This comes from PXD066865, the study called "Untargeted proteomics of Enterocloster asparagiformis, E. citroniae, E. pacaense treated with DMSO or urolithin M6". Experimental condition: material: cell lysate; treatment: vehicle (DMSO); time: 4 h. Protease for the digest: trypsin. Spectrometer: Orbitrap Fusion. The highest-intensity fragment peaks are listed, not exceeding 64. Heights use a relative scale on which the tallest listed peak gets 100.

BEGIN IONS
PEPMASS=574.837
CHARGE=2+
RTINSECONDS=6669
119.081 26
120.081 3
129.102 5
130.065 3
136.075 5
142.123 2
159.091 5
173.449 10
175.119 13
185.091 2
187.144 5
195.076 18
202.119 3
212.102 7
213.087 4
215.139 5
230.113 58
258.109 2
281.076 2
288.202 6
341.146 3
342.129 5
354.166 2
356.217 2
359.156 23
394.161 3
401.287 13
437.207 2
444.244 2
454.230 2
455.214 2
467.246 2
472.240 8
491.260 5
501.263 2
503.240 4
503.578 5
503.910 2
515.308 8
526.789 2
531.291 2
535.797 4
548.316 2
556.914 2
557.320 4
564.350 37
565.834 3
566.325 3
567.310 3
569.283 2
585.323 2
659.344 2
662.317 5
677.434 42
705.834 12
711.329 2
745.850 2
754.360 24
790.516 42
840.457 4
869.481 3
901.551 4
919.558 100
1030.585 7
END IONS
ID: TQELLYLIR, 0.99
Chemical formula: C53H89N13O15; Calculated monoisotopic mass: 1147.6601 Da; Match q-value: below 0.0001; Measured neutral mass: 1147.659 Da
Fragment matches: 175.119 -> y1 +R; 288.202 -> y2 +I; 401.287 -> y3 +L; 564.350 -> y4 +Y; 677.434 -> y5 +L; 790.516 -> y6 +L; 919.558 -> y7 +E; 230.113 -> b2 +TQ; 359.156 -> b3 +E; 472.240 -> b4 +L; 585.323 -> b5 +L; 901.551 -> y7-H2O; 1030.585 -> y8-NH3; 515.308 -> y8-H2O++; 212.102 -> b2-H2O; 213.087 -> b2-NH3; 341.146 -> b3-H2O; 342.129 -> b3-NH3; 454.230 -> b4-H2O; 455.214 -> b4-NH3; 567.310 -> b5-H2O; 202.119 -> a2; 444.244 -> a4; 565.834 -> precursor-H2O++; 566.325 -> precursor-NH3++; 258.109 -> int QE; 356.217 -> int ELL; 136.075 -> imm. Y